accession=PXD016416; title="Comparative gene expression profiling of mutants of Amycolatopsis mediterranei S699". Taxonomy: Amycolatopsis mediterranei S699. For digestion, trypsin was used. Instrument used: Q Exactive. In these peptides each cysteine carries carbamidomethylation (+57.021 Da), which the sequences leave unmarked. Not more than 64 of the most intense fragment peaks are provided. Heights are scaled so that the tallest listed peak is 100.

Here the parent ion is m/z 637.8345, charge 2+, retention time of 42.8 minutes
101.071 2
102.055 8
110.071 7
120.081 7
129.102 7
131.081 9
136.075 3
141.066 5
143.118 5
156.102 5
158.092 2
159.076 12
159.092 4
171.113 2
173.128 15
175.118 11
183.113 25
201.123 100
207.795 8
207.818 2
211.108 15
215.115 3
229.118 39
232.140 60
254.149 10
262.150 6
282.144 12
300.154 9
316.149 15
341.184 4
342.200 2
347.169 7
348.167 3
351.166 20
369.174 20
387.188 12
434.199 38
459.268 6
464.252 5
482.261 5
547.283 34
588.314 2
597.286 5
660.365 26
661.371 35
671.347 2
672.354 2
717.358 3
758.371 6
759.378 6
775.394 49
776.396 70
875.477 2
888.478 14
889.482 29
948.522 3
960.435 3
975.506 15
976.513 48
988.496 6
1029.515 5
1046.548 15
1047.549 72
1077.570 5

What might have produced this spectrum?
EVASLDLISDGR
Estimated probability: 99%
Next best: none found

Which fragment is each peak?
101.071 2 none
102.055 8 a1
110.071 7 none
120.081 7 none
129.102 7 none
131.081 9 AS-CO internal
136.075 3 none
141.066 5 AS-H2O internal
143.118 5 VA-CO internal
156.102 5 none
158.092 2 y1-NH3
159.076 12 AS internal
159.092 4 none
171.113 2 VA internal
173.128 15 none
175.118 11 y1
183.113 25 none
201.123 100 a2
207.795 8 none
207.818 2 none
211.108 15 b2-H2O
215.115 3 y2-NH3
229.118 39 b2
232.140 60 y2
254.149 10 none
262.150 6 none
282.144 12 b3-H2O
300.154 9 b3
316.149 15 SLD internal
341.184 4 none
342.200 2 LDL internal
347.169 7 y3
348.167 3 none
351.166 20 none
369.174 20 b4-H2O
387.188 12 b4
434.199 38 y4
459.268 6 none
464.252 5 none
482.261 5 b5-H2O
547.283 34 y5
588.314 2 none
597.286 5 b6-H2O
660.365 26 y6
661.371 35 none
671.347 2 none
672.354 2 none
717.358 3 none
758.371 6 y7-NH3
759.378 6 none
775.394 49 y7
776.396 70 none
875.477 2 none
888.478 14 y8
889.482 29 none
948.522 3 none
960.435 3 none
975.506 15 y9
976.513 48 none
988.496 6 none
1029.515 5 y10-NH3
1046.548 15 y10
1047.549 72 none
1077.570 5 none

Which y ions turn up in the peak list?
y1, y2, y3, y4, y5, y6, y7, y8, y9 and y10.

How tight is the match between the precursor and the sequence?
The calculated m/z is 637.8330, so the error is +2.4 ppm.

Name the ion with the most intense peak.
m/z 201.123 is labelled a2, which refers to the first 2 residues (EV), charge 1+, minus CO.